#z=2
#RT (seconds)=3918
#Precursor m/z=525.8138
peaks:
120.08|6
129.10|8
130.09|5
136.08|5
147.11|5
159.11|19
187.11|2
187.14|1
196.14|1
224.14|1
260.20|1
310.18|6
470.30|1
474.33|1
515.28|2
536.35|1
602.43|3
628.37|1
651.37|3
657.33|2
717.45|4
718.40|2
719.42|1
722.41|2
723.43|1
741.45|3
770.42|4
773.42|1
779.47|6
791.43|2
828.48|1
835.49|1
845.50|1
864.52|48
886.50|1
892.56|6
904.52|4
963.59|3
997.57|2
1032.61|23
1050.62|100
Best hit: GTLKDLIYK
P(correct): 99%
Chemical formula: C49H83N11O14; Calculated monoisotopic mass: 1049.6121 Da; Cleavages seen: 7 of 8; Source protein: PX domain-containing protein kinase-like protein (PXK, Q7Z7A4)
Interpreted peaks:
- y1-H2O, 129.10
- y1-NH3, 130.09
- immonium Y, 136.08
- y1, 147.11
- y2, 310.18
- b5, 515.28
- y4, 536.35
- b6, 628.37
- y5, 651.37
- b7, 741.45
- y6, 779.47
- b8-H2O, 886.50
- y7, 892.56
- b8, 904.52
- precursor, 1050.62

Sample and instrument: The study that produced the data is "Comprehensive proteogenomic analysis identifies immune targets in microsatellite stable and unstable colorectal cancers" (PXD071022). Sample from Homo sapiens. Sample details: material: primary tumor tissue (colon); clinical group: colorectal adenocarcinoma; extract: HLA class I peptides (W6/32 immunoprecipitation). No enzymatic digestion preceded the measurement of these peptides. MS/MS acquired on Orbitrap Ascend.